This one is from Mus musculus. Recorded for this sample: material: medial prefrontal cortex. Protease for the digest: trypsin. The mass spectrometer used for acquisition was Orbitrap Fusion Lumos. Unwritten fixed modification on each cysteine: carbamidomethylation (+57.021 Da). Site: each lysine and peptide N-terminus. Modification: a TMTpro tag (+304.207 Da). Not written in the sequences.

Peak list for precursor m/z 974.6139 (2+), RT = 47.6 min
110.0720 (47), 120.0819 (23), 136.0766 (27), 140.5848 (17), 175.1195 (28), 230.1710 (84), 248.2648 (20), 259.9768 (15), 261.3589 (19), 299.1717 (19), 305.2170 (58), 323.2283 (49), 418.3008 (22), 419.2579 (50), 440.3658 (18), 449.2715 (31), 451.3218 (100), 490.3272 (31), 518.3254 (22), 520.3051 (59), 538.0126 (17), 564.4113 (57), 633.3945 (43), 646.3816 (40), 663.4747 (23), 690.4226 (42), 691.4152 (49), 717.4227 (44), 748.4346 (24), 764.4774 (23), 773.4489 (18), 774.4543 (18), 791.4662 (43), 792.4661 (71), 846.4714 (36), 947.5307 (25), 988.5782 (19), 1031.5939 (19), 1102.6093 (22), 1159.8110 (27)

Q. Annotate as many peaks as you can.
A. [(451.3218, "y1 +K"), (564.4113, "y2 +L"), (663.4747, "y3 +V"), (449.2715, "b2 +GS"), (520.3051, "b3 +A"), (633.3945, "b4 +L"), (690.4226, "b5 +G"), (791.4662, "b6 +T"), (773.4489, "b6-H2O"), (299.1717, "internal-NLA"), (305.2170, "cleaved tag")]

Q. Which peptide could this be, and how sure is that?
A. GSALGTPVNLAVLK
Probability correct: 0.99
Other possibilities: -

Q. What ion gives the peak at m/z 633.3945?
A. The peak at m/z 633.3945 belongs to b4, i.e. the first 4 residues (GSAL), charge 1+.

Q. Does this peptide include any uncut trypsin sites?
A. None were missed.

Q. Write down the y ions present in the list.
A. y1, y2 and y3.